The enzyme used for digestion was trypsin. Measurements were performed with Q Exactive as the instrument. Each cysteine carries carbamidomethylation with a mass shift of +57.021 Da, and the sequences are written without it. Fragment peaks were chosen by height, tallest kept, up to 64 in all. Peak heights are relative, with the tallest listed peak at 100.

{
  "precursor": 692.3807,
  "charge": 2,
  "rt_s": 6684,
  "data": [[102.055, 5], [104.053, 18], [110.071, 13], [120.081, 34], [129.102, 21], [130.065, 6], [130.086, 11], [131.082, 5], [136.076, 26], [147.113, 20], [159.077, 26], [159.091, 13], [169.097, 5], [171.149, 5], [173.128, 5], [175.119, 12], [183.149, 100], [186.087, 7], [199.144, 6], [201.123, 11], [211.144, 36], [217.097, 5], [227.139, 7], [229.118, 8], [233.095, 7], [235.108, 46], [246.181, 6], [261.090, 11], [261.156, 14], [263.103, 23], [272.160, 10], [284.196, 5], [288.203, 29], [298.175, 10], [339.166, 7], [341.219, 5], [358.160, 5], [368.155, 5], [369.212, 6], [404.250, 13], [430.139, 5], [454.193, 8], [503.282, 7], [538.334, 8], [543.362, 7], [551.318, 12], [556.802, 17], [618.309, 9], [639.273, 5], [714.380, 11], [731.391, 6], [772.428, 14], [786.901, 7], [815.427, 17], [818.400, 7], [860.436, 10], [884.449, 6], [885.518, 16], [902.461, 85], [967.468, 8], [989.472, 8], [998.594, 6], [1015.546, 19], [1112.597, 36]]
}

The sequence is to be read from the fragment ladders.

The 2+ precursor ion, m/z 692.3807, has neutral mass 1382.747 Da.

y series, reading in from the C-terminus, initial value water plus a proton (19.018):
y1 147.113: +128.095 = K
y2 246.181: +99.068 = V
y4 404.250: +158.069 = maybe A + S, or G + T; order not shown
y5 551.318: +147.068 = F
y6 714.380: +163.062 = Y
y7 815.427: +101.047 = T
y8 902.461: +87.034 = S
y9 1015.546: +113.085 = L/I
y10 1112.597: +97.051 = P
From: last y ion; to: whole peptide (MH+); difference: 271.16 = a stretch of undetermined residues

b ladder, read from the N-terminal end, beginning with a proton (1.007):
b2 159.077: +158.070 = maybe A + S, or G + T; order not shown
b3 272.160: +113.083 = L/I
b4 369.212: +97.052 = P

Sequence with mass gaps: [158.070 Da]LPLSTYF[158.069 Da]VK. L is written for L/I.

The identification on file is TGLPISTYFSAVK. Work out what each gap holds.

Gap 158.070 -> TG (158.069)
Gap 158.069 -> SA (158.069)
Its calculated mass is 1382.745 Da, and the precursor gives 1382.747.

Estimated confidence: 99%
Labelled peaks:
F immonium	120.081
y(1)-H2O	129.102
y(1)-NH3	130.086
a(2)	131.082
Y immonium	136.076
y(1)	147.113
b(2)	159.077
y(2)	246.181
b(3)	272.160
internal PIS	298.175
a(4)	341.219
b(4)	369.212
y(4)	404.250
y(5)	551.318
y(10) 2+	556.802
y(6)	714.380
y(7)	815.427
y(8)-H2O	884.449
y(8)	902.461
y(9)	1015.546
y(10)	1112.597